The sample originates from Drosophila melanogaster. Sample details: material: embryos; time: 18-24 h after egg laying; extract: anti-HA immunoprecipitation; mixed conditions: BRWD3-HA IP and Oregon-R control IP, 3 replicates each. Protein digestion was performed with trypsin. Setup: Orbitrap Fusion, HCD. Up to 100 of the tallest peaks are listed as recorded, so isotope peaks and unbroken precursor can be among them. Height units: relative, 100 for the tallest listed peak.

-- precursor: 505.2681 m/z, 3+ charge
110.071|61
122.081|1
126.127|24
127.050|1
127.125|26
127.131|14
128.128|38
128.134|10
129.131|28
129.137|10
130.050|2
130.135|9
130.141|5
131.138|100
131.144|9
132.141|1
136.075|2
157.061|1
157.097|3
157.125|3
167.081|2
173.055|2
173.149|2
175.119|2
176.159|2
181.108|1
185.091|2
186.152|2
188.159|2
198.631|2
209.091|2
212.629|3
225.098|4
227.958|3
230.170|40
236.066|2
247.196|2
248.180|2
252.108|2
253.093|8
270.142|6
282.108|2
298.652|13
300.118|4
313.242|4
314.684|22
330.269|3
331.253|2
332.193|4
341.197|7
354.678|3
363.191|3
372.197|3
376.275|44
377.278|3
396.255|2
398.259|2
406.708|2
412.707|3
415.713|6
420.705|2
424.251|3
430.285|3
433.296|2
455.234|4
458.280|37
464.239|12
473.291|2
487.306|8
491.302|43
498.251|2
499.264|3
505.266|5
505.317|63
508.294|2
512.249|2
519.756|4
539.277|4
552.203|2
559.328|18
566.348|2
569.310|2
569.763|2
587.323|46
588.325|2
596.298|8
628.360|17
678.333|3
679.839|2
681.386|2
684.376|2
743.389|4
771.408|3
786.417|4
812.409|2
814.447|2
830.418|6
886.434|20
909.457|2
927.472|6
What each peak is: 376.275 (y1), 491.302 (y2), 628.360 (y3), 314.684 (y3++), 743.389 (y4), 372.197 (y4++), 830.418 (y5), 415.713 (y5++), 927.472 (y6), 464.239 (y6++), 458.280 (b1), 587.323 (b2), 684.376 (b3), 771.408 (b4), 886.434 (b5), 512.249 (b6++), 569.763 (b7++), 473.291 (y2-H2O), 363.191 (y4-H2O++), 812.409 (y5-H2O), 406.708 (y5-H2O++), 909.457 (y6-H2O), 455.234 (y6-H2O++), 519.756 (y7-H2O++), 569.310 (b2-H2O), 430.285 (a1), 559.328 (a2), 499.264 (p-H2O+++), 505.266 (p+++), 157.097 (PS-CO internal), 167.081 (PS-H2O internal), 185.091 (PS internal), 225.098 (DH-CO internal), 253.093 (DH internal), 282.108 (PSD-H2O internal), 300.118 (PSD internal), 552.203 (PSDHD internal), 110.071 (immonium H), 230.170 (cleaved tag), 126.127 (reporter), 127.125 (reporter), 127.131 (reporter), 128.128 (reporter), 128.134 (reporter), 129.131 (reporter), 129.137 (reporter), 130.135 (reporter), 130.141 (reporter), 131.138 (reporter), 131.144 (reporter), 132.141 (reporter isotope), 377.278 (y1 isotope), 588.325 (b2 isotope)
Match: [TMT6plex]-K[Succinyl]EPSDHDK[TMT6plex], probability 0.90
Elemental formula: C59[13C]8H106N14[15N]2O23
Error: -0.1 ppm
Share of listed intensity explained: 79%
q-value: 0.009
Protein match: Acinus, isoform A (Acn, Q9VJ12)
Taxon: Drosophila melanogaster
Observed mass: 1512.782 Da
Residues the ladder does not order: none